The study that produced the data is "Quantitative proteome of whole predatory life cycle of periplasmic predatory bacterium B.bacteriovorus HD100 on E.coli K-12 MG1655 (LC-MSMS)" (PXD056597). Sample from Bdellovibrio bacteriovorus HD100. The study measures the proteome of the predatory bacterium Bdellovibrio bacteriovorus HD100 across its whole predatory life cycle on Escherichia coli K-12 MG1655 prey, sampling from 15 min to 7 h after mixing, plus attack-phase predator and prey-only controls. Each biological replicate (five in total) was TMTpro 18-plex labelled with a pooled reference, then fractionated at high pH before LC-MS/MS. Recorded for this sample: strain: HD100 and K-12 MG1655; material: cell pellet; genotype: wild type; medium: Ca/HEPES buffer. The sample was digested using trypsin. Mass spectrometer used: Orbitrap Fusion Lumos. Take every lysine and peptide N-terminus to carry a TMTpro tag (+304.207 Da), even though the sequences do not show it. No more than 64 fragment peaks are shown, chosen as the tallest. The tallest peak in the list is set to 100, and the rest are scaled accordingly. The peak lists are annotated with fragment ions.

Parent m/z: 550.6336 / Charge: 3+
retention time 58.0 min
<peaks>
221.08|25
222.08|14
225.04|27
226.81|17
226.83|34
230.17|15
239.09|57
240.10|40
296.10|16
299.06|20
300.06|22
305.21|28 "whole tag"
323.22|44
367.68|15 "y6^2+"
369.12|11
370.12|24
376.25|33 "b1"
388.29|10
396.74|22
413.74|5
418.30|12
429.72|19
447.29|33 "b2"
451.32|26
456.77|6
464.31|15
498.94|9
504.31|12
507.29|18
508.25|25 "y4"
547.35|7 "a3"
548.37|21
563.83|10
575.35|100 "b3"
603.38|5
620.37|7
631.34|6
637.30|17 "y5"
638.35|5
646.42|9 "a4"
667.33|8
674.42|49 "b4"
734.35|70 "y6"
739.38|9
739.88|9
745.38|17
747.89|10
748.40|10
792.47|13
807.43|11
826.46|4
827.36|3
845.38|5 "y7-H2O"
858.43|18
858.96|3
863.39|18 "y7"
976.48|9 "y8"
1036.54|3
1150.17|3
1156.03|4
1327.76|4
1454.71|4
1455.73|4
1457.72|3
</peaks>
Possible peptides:
1. AAQVLEPEMTTR	high
Modified residues: only the fixed ones | Molecular formula: C64[13C]7H121N17[15N]2O23S | Theoretical neutral mass: 1648.8779 Da | Error: +0.7 ppm | Matched intensity: 37% | From protein: Cation:proton antiporter (Bd2084, Q6MLC8) | Species: Bdellovibrio bacteriovorus | Stretches of unproven order: M9-R12